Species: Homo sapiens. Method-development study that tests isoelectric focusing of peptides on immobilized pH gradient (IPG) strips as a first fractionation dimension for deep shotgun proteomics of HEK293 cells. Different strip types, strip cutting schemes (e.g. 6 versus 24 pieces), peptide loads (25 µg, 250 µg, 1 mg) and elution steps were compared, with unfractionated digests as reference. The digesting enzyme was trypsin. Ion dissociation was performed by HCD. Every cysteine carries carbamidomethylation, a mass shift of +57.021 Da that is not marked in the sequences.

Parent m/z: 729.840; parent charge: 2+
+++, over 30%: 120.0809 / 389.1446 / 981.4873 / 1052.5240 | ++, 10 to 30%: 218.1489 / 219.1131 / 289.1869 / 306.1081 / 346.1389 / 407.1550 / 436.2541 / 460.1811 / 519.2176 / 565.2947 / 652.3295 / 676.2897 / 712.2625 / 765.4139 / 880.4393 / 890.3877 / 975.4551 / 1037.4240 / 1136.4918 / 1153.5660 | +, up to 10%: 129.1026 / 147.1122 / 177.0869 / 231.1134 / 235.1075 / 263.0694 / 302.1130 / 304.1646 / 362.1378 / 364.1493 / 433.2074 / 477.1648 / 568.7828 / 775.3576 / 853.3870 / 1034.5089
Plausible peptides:
1) [+43.0058]-DFTATDLSEFAAK, probability 0.99
Mods: carbamylation on the N-terminus
Chemical formula: C64H95N15O24
Matched intensity: 72%
Bonds covered: 11 of 12
Protein match: 3-ketoacyl-CoA thiolase, mitochondrial (ACAA2, P42765)
Protein positions: 26-38
Taxon: Homo sapiens
Measured neutral mass: 1457.665 Da
Peak identities:
mz,ion
147.1122,y1
218.1489,y2
289.1869,y3
436.2541,y4
565.2947,y5
652.3295,y6
765.4139,y7
880.4393,y8
981.4873,y9
1052.5240,y10
1153.5660,y11
306.1081,b2
407.1550,b3
129.1026,y1-18
1034.5089,y10-18
389.1446,b3-18
460.1811,b4-18
219.1131,int(FA)
346.1389,int(SEF-18)
364.1493,int(SEF)
120.0809,immonium F